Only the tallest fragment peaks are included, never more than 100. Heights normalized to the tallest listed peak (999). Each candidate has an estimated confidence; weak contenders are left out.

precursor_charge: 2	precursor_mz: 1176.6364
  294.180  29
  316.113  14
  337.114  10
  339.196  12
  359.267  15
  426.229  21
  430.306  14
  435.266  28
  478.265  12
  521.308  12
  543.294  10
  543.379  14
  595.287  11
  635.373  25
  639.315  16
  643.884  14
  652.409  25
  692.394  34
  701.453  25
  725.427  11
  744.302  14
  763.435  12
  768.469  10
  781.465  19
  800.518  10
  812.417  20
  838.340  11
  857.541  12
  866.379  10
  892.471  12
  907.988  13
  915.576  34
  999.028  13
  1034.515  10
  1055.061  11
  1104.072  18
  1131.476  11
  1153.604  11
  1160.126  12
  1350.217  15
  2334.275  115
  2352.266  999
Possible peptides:
* QPLLSLGAEDEEGVGGVSALALVK: 90%
Mods: none
Elemental formula: C103H174N26O36
Theoretical neutral mass: 2351.2584 Da
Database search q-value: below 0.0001
Protein match: Nicotinate-nucleotide--dimethylbenzimidazole phosphoribosyltransferase (CCNA_01367, A0A0H3C745)
Neutral mass: 2351.258 Da
Stretches of unproven order: Q1-L3, L4-L6, G7-G15, S18-A19, L22-K24
Ions assigned: 359.267 y3; 430.306 y4; 543.379 y5; 701.453 y7; 800.518 y8; 857.541 y9; 339.196 b3; 652.409 b6; 999.028 y21-NH3^2+; 1055.061 y22-H2O^2+; 1104.072 y23-NH3^2+; 435.266 b4-NH3; 521.308 b5-H2O; 635.373 b6-NH3; 692.394 b7-NH3; 763.435 b8-NH3; 892.471 b9-NH3; 2352.266 precursor

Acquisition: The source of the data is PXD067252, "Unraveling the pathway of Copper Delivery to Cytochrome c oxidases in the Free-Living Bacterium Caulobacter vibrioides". The biological source of the sample is Caulobacter vibrioides NA1000. The peptides come from proteins digested with trypsin. Data were collected on timsTOF Pro.